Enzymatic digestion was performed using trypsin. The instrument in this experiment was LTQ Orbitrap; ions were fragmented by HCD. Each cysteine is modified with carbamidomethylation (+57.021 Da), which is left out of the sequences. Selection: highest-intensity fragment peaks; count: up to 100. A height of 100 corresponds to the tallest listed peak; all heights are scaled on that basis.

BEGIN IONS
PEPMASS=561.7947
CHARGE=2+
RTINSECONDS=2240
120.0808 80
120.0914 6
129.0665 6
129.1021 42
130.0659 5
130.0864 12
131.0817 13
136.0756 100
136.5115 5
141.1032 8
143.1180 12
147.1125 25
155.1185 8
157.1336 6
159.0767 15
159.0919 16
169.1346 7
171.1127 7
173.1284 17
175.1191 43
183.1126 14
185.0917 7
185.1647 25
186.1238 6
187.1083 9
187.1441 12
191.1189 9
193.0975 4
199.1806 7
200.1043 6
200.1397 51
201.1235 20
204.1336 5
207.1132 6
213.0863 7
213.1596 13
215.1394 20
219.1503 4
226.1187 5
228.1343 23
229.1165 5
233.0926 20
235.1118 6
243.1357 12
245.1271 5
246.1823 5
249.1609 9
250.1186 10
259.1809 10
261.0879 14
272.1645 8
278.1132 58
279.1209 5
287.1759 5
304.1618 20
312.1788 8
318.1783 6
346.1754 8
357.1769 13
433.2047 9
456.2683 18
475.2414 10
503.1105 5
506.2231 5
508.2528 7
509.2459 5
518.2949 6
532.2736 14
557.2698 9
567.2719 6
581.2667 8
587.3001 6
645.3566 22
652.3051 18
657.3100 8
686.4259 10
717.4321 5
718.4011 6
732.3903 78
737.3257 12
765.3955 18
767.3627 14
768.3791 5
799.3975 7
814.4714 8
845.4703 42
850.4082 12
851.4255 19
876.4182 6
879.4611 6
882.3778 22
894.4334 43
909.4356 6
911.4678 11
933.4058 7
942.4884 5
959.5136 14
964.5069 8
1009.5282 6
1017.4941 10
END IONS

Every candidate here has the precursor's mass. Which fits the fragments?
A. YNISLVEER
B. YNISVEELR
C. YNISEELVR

Answer: A (YNISLVEER).

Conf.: 0.99
Matched peaks: [(136.0756, "Imm-Y"), (175.1191, "y1+"), (250.1186, "a2+"), (261.0879, "b2-NH3+"), (278.1132, "b2+"), (304.1618, "y2+"), (433.2047, "y3+"), (532.2736, "y4+"), (645.3566, "y5+"), (732.3903, "y6+"), (845.4703, "y7+"), (942.4884, "y8-NH3+"), (959.5136, "y8+")]